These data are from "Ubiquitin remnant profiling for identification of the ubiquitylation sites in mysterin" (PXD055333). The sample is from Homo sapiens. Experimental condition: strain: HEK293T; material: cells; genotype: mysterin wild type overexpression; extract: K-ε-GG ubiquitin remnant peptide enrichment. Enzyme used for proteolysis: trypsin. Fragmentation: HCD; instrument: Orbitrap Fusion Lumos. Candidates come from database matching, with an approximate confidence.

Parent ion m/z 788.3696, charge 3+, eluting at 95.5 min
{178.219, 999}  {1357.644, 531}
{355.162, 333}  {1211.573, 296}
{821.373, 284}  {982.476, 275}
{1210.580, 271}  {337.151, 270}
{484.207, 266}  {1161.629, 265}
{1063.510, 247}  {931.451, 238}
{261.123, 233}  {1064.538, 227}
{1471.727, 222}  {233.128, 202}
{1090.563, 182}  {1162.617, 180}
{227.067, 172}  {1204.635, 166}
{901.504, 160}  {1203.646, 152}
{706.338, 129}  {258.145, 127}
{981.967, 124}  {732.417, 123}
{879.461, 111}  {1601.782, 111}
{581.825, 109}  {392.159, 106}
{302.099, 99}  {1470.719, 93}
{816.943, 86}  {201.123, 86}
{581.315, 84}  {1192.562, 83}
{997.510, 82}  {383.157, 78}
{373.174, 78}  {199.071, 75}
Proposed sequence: EDGVTPYMIFFK(+114.04)DGLEMEK
Estimated probability: 0.99
Formula: C106H159N23O34S2
Error: +0.4 ppm
Intensity explained: 44%
From protein: Translationally-controlled tumor protein (TPT1, P13693)
Location: 153-171
Protein's organism: Homo sapiens
Fragment matches: y(6) (706.338); y(7) (821.373); y(8) (1063.510); y(9) (1210.580); y(10) (1357.644); y(11) (1470.719); y(12) (1601.782); y(14)++ (931.451); y(15)++ (981.967); b(3) (302.099); y(2)-H2O (258.145); y(9)-H2O (1192.562); b(2)-H2O (227.067); b(4)-H2O (383.157); b(5)-H2O (484.207); internal DGVT (373.174); y(15)++ iso1 (982.476); y(9) iso1 (1211.573)